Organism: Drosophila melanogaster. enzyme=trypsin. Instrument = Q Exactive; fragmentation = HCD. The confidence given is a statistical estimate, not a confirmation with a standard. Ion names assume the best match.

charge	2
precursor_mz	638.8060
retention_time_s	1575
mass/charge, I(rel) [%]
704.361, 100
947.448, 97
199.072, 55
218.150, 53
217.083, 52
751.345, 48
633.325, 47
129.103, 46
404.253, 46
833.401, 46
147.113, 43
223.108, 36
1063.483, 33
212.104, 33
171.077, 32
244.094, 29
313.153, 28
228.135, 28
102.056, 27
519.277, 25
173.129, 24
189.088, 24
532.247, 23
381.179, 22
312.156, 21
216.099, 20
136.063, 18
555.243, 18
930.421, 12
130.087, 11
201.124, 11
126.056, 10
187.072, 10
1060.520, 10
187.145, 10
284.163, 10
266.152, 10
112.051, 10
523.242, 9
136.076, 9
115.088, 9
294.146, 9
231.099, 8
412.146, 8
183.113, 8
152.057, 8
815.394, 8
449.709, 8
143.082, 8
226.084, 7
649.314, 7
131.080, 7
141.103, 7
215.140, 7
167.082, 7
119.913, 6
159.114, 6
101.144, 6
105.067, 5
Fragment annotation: [(147.113, "y1"), (218.150, "y2"), (404.253, "y4"), (519.277, "y5"), (633.325, "y6"), (704.361, "y7"), (833.401, "y8"), (947.448, "y9"), (1060.520, "y10"), (217.083, "b2"), (129.103, "y1-H2O"), (130.087, "y1-NH3"), (201.124, "y2-NH3"), (815.394, "y8-H2O"), (930.421, "y9-NH3"), (199.072, "b2-H2O"), (312.156, "b3-H2O"), (555.243, "b5-H2O"), (102.056, "a1"), (189.088, "a2"), (216.099, "NE-CO internal"), (226.084, "NE-H2O internal"), (228.135, "IN internal"), (244.094, "NE internal")]
Top hit: ESINEANDSVAK
Reliability: 99%
Calculated mass: 1275.5943 Da | Matched intensity: 63% | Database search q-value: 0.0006 | Order taken from the database: E1-S2, S9-V10